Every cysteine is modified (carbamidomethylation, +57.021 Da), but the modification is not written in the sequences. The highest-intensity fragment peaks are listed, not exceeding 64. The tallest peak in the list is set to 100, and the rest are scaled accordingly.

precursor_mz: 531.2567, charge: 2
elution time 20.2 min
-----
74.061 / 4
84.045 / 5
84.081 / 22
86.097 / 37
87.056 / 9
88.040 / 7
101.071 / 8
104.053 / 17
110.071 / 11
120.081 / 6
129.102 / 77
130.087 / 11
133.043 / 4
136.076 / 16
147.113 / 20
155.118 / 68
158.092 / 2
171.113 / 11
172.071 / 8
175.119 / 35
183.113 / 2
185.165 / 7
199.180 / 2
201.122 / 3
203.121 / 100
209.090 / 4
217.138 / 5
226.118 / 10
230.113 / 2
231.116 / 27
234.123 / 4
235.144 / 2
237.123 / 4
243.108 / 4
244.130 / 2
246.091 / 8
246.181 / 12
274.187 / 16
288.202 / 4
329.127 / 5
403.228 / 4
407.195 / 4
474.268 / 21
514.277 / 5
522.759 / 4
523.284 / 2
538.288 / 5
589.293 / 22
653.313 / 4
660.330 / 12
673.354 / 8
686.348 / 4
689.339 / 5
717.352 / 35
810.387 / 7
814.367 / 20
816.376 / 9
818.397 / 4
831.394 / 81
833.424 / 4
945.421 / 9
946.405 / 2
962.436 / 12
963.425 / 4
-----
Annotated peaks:
* 84.045 = E-H2O immonium
* 87.056 = N immonium
* 88.040 = D immonium
* 104.053 = M immonium
* 158.092 = y1-NH3
* 172.071 = internal NG
* 175.119 = y1
* 203.121 = a2
* 231.116 = b2
* 243.108 = internal NGA
* 246.091 = internal MN
* 274.187 = y2
* 403.228 = y3
* 407.195 = y8-H2O 2+
* 474.268 = y4
* 589.293 = y5
* 660.330 = y6
* 717.352 = y7
* 814.367 = y8-NH3
* 831.394 = y8
* 962.436 = y9
Match: VMNGADAEVR, probability 99%
Elemental formula: C42H72N14O16S | Calculated mass: 1060.4971 Da | Precursor error: +1.6 ppm | Share of listed intensity explained: 51% | Cleavages seen: 9 of 9 | Observed mass: 1060.499 Da | Order not fixed by the main ion series: none

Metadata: For digestion, trypsin was used.